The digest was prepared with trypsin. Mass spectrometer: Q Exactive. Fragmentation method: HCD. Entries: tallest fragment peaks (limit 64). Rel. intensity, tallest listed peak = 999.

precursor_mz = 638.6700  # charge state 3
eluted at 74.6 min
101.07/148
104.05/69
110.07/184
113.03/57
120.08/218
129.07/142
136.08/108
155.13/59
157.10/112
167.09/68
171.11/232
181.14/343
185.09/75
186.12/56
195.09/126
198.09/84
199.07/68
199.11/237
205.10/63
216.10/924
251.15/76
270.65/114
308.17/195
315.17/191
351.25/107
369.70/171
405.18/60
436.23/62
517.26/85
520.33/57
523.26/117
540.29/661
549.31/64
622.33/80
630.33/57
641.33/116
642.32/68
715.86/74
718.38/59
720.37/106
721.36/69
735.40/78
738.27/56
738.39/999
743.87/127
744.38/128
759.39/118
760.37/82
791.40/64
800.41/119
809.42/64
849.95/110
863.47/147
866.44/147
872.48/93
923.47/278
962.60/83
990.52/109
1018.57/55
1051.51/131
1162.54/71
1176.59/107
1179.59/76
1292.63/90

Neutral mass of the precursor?
M = (m/z − 1.00728) × 3 = 1912.988 Da.

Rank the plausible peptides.
TNVLGHLQQGGAPTPFDR(+6) (confident)

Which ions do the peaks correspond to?
181.14 y1
540.29 y4
270.65 y4^2
641.33 y5
738.39 y6
369.70 y6^2
809.42 y7
866.44 y8
923.47 y9
1051.51 y10
1179.59 y11
743.87 y14^2
800.41 y15^2
849.95 y16^2
216.10 b2
315.17 b3
622.33 b6
735.40 b7
863.47 b8
1176.59 b12
523.26 y4-NH3
720.37 y6-H2O
721.36 y6-NH3
791.40 y7-H2O
517.26 y10-H2O^2
1162.54 y11-NH3
198.09 b2-H2O
199.07 b2-NH3
718.38 b7-NH3
129.07 int. GA
167.09 int. GH-CO
171.11 int. LG
195.09 int. GH
199.11 int. PT
251.15 int. HL
308.17 int. LGH
436.23 int. GHLQ
101.07 imm. Q
110.07 imm. H
120.08 imm. F
744.38 y14^2 iso1

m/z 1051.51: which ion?
The peak at m/z 1051.51 is assigned to y10, which represents the last 10 residues (QGGAPTPFDR), charge 1+.

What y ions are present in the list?
y1, y4, y5, y6, y7, y8, y9, y10, y11, y14, y15 and y16.

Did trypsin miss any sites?
Missed sites: 0.

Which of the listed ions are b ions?
b2, b3, b6, b7, b8 and b12.